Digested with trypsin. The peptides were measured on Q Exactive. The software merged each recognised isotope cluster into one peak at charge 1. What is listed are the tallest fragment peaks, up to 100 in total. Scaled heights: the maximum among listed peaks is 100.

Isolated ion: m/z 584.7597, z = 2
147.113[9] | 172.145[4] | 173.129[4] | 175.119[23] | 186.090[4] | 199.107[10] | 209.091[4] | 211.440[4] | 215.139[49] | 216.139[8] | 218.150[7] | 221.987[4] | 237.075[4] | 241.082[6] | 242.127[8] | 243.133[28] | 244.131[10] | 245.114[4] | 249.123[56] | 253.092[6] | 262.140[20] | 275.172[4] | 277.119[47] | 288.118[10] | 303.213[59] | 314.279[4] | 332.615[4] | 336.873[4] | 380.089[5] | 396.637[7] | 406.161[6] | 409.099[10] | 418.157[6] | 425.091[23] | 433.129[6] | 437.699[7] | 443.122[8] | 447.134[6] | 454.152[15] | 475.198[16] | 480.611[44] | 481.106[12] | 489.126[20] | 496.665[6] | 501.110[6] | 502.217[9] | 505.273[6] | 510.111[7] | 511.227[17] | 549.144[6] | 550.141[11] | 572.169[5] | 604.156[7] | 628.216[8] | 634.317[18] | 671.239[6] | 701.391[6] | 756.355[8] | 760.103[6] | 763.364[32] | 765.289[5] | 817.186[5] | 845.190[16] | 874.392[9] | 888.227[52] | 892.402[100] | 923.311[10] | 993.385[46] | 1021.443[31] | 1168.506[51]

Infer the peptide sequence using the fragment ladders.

Precursor m/z 584.7597, charge 2+, neutral mass 1167.505 Da.

y ladder as read from the C-terminus, with water plus a proton (19.018) as the base:
y1 175.119: +156.101 = R
y2 303.213: +128.094 = K
y4 505.273: +202.060 = a gap, perhaps A + M, or C + V, or D + S
y5 634.317: +129.044 = E
y6 763.364: +129.047 = E
y7 892.402: +129.038 = E
y8 1021.443: +129.041 = E
From: last y ion; to: whole peptide (MH+); difference: 147.07 = F

b ladder (N-terminus first), start = proton (1.007):
b2 277.119: +276.112 = a gap, perhaps E + F
b3 406.161: +129.042 = E

Putting the steps together: FEEEE<gap 202.060>KR. This is not a full sequence.

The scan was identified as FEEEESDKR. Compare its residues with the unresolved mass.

202.060 = SD (calculated 202.059)
Calculated mass 1167.504 Da; observed 1167.505 Da.

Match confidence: confident, 99%
Explained peaks:
y1: 175.119
a2: 249.123
b2: 277.119
y2: 303.213
b3: 406.161
y7-H2O++: 437.699
y8-H2O++: 502.217
y4: 505.273
y8++: 511.227
y5: 634.317
y6: 763.364
y7-H2O: 874.392
y7: 892.402
y8: 1021.443
precursor: 1168.506